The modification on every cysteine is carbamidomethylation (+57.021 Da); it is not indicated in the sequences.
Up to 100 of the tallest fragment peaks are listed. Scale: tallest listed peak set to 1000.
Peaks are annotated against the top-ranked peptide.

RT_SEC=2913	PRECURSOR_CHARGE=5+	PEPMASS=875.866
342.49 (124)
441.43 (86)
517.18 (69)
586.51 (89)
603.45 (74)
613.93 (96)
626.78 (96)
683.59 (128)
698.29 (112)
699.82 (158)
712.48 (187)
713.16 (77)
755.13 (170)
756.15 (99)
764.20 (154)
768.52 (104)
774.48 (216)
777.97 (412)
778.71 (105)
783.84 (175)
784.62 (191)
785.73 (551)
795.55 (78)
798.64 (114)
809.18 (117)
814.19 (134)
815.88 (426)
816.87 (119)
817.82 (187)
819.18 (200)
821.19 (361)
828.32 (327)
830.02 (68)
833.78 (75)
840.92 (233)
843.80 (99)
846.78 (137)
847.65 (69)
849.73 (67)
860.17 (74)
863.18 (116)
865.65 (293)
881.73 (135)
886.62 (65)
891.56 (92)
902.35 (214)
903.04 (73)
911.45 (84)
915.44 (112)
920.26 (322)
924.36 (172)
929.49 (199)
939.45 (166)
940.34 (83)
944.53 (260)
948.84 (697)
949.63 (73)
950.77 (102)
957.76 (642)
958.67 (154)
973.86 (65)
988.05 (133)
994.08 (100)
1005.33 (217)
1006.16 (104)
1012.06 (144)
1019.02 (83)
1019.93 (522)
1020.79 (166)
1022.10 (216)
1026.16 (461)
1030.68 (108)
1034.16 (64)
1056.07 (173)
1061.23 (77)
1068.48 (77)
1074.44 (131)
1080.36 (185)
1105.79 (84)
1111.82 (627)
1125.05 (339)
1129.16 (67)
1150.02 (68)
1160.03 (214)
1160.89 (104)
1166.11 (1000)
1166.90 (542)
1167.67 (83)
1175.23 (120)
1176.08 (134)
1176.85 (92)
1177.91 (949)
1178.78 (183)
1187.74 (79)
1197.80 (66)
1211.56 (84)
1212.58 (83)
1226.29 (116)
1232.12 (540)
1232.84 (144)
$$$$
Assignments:
mz,ion
586.51,y5
784.62,y7
441.43,y8^2
957.76,y17^2
1226.29,y22^2
1197.80,b11
1019.93,b19^2
1125.05,b21^2
1175.23,b22^2
1166.11,b22-18^2 or b32^3
1232.12,b23^2 or b34^3
Suggested sequence: WAPLVSENATKPPHTPTPLPLTLGTTQEKPQYPTPPTNVR (very high)
Chemical formula: C199H312N52O59
Intensity explained: 19%
Bonds covered: 9 of 39
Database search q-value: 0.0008
From protein: RNA editing associated helicase 2 (REH2, Q581T1)
Location: 931-970
Species: Trypanosoma brucei
Stretches of unproven order: W1-K11, P12-P18, P20-L21, G24-Y32, T34-P35, P36-R40

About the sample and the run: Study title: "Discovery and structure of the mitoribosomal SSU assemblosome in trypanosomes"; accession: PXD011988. The sample was prepared from Trypanosoma brucei brucei TREU927. Proteolysis was carried out with trypsin. The instrument was LTQ Orbitrap Elite. Low-resolution MS/MS; allow 0.5 m/z on fragment masses.